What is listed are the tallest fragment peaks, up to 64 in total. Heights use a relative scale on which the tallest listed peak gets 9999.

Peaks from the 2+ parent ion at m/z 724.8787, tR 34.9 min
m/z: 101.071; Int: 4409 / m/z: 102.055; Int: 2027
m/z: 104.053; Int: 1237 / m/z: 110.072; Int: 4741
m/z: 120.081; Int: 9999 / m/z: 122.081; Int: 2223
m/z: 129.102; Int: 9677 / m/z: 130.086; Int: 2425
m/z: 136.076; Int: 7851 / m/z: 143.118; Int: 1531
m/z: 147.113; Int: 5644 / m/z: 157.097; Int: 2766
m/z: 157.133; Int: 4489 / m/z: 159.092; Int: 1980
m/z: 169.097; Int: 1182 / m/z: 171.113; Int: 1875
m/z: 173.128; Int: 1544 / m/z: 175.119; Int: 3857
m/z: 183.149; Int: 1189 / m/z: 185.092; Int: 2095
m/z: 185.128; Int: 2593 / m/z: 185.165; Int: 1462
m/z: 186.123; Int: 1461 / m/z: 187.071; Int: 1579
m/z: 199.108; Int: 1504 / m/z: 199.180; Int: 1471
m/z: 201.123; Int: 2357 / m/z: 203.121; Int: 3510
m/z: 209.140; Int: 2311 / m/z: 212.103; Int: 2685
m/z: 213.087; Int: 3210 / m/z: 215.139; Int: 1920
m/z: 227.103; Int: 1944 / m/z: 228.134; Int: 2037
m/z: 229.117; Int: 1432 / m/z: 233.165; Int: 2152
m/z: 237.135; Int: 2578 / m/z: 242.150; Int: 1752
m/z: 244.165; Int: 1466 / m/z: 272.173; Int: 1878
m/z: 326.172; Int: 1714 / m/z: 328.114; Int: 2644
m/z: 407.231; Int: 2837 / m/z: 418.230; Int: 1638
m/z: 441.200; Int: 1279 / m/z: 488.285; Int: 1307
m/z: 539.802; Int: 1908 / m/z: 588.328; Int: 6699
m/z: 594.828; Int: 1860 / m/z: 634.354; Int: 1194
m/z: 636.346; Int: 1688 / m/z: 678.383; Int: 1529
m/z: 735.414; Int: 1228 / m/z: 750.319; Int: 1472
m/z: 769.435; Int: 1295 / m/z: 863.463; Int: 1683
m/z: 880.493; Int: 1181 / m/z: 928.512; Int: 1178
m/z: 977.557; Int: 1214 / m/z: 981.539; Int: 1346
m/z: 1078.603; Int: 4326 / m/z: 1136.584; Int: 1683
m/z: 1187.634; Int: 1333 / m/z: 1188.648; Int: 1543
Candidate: ADSPPTFVNLPYK (highly likely)
Formula: C68H101N15O20; Matched intensity: 37%; Neutral mass: 1447.743 Da; Stretches of unproven order: A1-D2, F7-V8, N9-L10, P11-Y12
Fragment annotation:
147.113,y1 +K
407.231,y3 +PY
634.354,y5 +NL
880.493,y7 +FV
981.539,y8 +T
1078.603,y9 +P
539.802,y9 2+
588.328,y10 2+ +P
187.071,b2 +AD
129.102,y1-H2O
130.086,y1-NH3
863.463,y7-NH3
120.081,immonium F
136.076,immonium Y

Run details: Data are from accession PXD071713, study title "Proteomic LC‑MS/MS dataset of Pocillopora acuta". In terms of species, the sample is from Pocillopora acuta. Sample details: material: whole larvae (pool of 10); time: stage 4 settler. The peptides come from proteins digested with trypsin. These are HCD spectra acquired on Q Exactive HF.